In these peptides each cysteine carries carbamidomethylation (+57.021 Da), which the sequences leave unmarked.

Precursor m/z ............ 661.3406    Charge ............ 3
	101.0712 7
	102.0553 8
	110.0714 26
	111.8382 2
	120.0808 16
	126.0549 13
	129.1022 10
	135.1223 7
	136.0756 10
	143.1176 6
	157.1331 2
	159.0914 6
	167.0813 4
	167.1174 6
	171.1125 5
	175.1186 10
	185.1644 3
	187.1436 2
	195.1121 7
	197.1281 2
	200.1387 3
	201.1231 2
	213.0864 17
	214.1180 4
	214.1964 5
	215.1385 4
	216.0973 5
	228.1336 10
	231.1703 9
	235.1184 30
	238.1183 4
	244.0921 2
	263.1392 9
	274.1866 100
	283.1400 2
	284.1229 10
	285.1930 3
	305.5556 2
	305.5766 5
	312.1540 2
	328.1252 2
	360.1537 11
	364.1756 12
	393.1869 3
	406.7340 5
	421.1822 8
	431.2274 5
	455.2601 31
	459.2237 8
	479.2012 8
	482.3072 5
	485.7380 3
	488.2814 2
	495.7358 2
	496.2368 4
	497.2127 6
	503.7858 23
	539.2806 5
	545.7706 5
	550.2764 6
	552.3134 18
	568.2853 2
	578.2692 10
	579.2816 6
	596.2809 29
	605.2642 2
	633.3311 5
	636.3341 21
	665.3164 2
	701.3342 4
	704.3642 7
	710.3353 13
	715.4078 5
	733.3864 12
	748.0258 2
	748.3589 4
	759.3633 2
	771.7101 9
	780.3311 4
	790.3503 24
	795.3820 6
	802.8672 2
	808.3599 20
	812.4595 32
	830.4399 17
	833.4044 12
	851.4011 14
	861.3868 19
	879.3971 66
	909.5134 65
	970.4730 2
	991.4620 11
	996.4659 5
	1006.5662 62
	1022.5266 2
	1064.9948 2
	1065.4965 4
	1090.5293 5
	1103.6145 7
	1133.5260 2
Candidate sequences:
1) HPFDVPDAPPPPNIVDVR | confident, 99%
Modifications: none
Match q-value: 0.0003
Species: Mus musculus
Peak annotations:
y1 +R	175.1186
y2 +V	274.1866
y3++ +D	195.1121
y4 +V	488.2814
y6 +NI	715.4078
y7 +P	812.4595
y7++	406.7340
y8 +P	909.5134
y8++	455.2601
y9 +P	1006.5662
y9++	503.7858
y10 +P	1103.6145
y10++	552.3134
b2 +HP	235.1184
b4 +FD	497.2127
b5 +V	596.2809
b7 +PD	808.3599
b8 +A	879.3971
y12-H2O++	636.3341
b3-H2O	364.1756
b4-H2O	479.2012
b5-H2O	578.2692
b7-H2O	790.3503
b8-H2O	861.3868
a5	568.2853
a8	851.4011
internal VP	197.1281
internal NI-CO	200.1387
internal PD	213.0864
internal NI	228.1336
internal PDA	284.1229
internal DVP	312.1540
internal PFD	360.1537
internal PFDV	459.2237
internal PNIVD	539.2806
imm(H)	110.0714
imm(F)	120.0808

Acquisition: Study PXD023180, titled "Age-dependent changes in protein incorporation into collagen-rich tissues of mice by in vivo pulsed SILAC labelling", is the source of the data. Species sampled: Mus musculus. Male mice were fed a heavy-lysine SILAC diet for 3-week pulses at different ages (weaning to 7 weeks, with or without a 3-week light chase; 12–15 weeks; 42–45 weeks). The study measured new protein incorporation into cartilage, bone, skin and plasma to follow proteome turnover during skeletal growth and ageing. Bone/cartilage: DTT/IAA, 4 M GuHCl, trypsin; plasma and cryomilled skin: urea/SDS extraction, methanol/chloroform precipitation, trypsin; C18 SPE. Nano-LC (50 cm EASY-Spray, 60 min gradient) on Orbitrap Fusion Lumos or Q Exactive HF. Conditions of this sample: treatment: pulsed SILAC heavy lysine diet. Digest: trypsin. Fragmentation was carried out by HCD.